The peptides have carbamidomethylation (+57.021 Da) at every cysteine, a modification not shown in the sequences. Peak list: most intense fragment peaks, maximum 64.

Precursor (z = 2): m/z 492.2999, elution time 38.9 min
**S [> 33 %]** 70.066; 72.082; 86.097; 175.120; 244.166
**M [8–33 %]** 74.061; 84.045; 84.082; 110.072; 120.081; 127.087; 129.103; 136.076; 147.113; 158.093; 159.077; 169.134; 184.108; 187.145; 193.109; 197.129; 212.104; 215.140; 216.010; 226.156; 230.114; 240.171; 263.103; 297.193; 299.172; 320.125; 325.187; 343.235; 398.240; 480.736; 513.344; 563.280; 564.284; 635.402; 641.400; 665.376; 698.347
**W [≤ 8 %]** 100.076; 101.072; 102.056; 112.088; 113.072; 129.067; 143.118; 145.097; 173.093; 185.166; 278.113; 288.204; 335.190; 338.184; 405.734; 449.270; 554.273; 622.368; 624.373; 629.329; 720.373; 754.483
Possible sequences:
  AGTIQAVVPK	99%
Modified residues: none
Calculated mass: 982.5811 Da
Precursor error: +4.2 ppm
Bonds covered: 7 of 9
Taxon: Methanococcus maripaludis
Annotation:
- 70.066: imm. P
- 72.082: imm. V
- 74.061: imm. T
- 84.045: imm. Q-NH3
- 84.082: imm. K-NH3
- 86.097: imm. L/I
- 101.072: a2
- 129.067: b2
- 129.103: y1-H2O
- 147.113: y1
- 212.104: b3-H2O
- 226.156: y2-H2O
- 230.114: b3
- 244.166: y2
- 299.172: internal QAV
- 325.187: b4-H2O
- 343.235: y3
- 398.240: internal QAVV
- 513.344: y5
- 624.373: y6-NH3
- 641.400: y6
- 754.483: y7

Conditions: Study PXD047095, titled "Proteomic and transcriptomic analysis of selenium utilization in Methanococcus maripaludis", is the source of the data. Source organism: Methanococcus maripaludis. The protease here was trypsin. Tandem mass spectra were obtained on Q Exactive by means of HCD fragmentation.